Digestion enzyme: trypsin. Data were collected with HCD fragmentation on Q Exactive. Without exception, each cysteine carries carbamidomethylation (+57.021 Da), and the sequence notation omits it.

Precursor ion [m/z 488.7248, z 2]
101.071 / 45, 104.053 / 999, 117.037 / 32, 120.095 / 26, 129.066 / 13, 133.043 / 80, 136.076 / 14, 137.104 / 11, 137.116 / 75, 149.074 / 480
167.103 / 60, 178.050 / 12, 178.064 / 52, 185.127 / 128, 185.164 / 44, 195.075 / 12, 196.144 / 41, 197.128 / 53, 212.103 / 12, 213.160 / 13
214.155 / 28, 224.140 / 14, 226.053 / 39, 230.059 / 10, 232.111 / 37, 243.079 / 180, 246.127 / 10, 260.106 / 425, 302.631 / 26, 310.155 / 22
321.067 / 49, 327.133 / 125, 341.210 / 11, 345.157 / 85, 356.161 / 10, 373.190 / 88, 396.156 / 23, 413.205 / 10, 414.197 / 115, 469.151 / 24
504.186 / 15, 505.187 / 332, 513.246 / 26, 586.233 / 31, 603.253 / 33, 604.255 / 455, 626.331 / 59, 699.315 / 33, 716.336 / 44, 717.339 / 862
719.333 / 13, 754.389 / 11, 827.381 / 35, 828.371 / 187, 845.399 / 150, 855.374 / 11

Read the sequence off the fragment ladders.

The precursor has m/z 488.7248 and charge 2+, which gives a neutral mass of 975.435 Da.

For the y series, read from the C-terminus and start from water plus a proton (19.018):
y1 185.127: +166.109 = R(+10.01)
y2 345.157: +160.030 = C(+57.02)
y3 505.187: +160.030 = C(+57.02)
y4 604.255: +99.068 = V
y5 717.339: +113.084 = L/I
y6 845.399: +128.060 = Q
The gap from the last y ion to the whole peptide (MH+) is 131.04, which corresponds to M

The b series is read from the N-terminus and starts from a proton (1.007):
b2 260.106: +259.099 = perhaps C(+57.02) + V, or M + Q (order unknown)
b3 373.190: +113.084 = L/I

The assignment is MQLVCCR(+10), and calculation gives its mass as 975.433 Da. The steps do not tell L from I, so the letters chosen there are not shown by the ladders.

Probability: 99%
Assignments: immonium Q (101.071), immonium M (104.053), immonium C(cam) (133.043), y1 (185.127), int. LV-28 (185.164), int. LV (213.160), a2 (232.111), b2-17 (243.079), b2 (260.106), y4^2+ (302.631), int. CC (321.067), y2 (345.157), b3-17 (356.161), b3 (373.190), y3 (505.187), y4 (604.255), y5 (717.339), y6-17 (828.371), y6 (845.399)